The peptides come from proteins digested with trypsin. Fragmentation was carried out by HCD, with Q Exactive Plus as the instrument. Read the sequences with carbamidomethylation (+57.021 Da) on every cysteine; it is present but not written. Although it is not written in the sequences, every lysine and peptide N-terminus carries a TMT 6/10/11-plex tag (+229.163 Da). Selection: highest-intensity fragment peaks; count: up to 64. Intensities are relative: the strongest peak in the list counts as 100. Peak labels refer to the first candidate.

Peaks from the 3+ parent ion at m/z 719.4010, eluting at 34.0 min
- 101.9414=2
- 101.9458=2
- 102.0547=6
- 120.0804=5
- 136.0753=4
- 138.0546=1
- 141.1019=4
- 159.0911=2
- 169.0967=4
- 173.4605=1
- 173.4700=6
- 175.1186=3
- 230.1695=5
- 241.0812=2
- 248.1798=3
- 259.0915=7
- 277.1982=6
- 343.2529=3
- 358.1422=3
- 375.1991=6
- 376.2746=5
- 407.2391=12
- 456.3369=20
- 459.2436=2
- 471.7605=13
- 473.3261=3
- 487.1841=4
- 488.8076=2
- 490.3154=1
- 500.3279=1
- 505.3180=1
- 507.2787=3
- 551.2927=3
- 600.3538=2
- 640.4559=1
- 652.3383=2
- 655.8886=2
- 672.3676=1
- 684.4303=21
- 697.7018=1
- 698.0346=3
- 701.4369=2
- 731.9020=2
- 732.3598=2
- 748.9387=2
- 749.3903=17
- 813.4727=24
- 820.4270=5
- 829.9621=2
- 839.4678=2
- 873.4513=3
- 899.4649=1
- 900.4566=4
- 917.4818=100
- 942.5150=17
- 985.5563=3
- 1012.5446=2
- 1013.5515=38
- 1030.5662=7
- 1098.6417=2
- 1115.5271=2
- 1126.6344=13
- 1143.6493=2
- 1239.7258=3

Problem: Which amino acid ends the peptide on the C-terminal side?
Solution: Arginine [R].

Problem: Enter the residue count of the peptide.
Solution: Residue count: 17.

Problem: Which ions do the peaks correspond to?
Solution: 175.12: y1; 551.29: y4; 652.34: y5; 749.39: y6; 375.20: y6++; 820.43: y7; 917.48: y8; 459.24: y8++; 1030.57: y9; 1143.65: y10; 672.37: y12++; 343.25: b1; 456.34: b2; 684.43: b4; 813.47: b5; 942.52: b6; 1013.55: b7; 1126.63: b8; 1239.73: b9; 732.36: y6-NH3; 899.46: y8-H2O; 900.46: y8-NH3; 985.56: a7; 1098.64: a8; 141.10: internal PA-CO; 169.10: internal PA; 241.08: internal EE-H2O; 259.09: internal EE; 358.14: internal PME; 487.18: internal PMEE; 102.05: imm. E; 120.08: imm. F; 230.17: cleaved tag

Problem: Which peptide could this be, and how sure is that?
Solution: {"LLPMEEALLPAPTFTQR": "confident"}

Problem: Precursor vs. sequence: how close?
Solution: The theoretical value, m/z 719.4044, yields a relative error of -4.7 ppm.

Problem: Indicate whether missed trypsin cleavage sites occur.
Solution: No missed cleavages.

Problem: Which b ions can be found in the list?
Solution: b1, b2, b4, b5, b6, b7, b8 and b9.